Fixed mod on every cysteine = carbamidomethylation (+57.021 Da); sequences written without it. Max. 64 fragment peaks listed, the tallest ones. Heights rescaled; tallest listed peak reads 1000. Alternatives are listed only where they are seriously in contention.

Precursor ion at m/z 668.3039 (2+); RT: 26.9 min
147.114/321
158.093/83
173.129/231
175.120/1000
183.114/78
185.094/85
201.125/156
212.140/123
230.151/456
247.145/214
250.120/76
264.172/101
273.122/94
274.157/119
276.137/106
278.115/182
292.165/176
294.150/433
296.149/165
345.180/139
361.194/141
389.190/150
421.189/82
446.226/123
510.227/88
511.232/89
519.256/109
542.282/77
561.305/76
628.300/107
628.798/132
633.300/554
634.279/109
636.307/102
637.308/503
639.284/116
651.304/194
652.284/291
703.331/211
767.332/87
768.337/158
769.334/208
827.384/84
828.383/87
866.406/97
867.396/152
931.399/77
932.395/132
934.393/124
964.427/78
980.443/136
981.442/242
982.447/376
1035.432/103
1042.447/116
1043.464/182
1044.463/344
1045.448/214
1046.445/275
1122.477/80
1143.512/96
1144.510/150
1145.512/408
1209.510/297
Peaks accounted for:
- 147.114: y1
- 230.151: y2-CH4SO
- 264.172: a2
- 274.157: b2-H2O
- 276.137: y2-H2O
- 292.165: b2
- 294.150: y2
- 345.180: y3-CH4SO
- 389.190: b3-NH3
- 446.226: y4-CH4SO
- 510.227: y4
- 703.331: y7-CH4SO
- 767.332: y7
- 980.443: y9-CH4SO
- 1042.447: b9
Matches:
1. KYNYGAETN[Deamidated]M[Oxidation]K, probability 0.55

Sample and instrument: The specimen is from Bombyx mori. Developmental time course of the silkworm Bombyx mori covering egg, larval, pupal and adult stages, profiled by paired proteomics and 3' RNA-seq from the same whole-animal samples. Five pooled replicates per timepoint were measured by label-free single-shot proteomics to characterise stage-specific protein dynamics and compare them with transcripts and with Drosophila melanogaster. Digestion of the proteins employed trypsin. Fragment spectra were generated by HCD and measured on Orbitrap Exploris 480.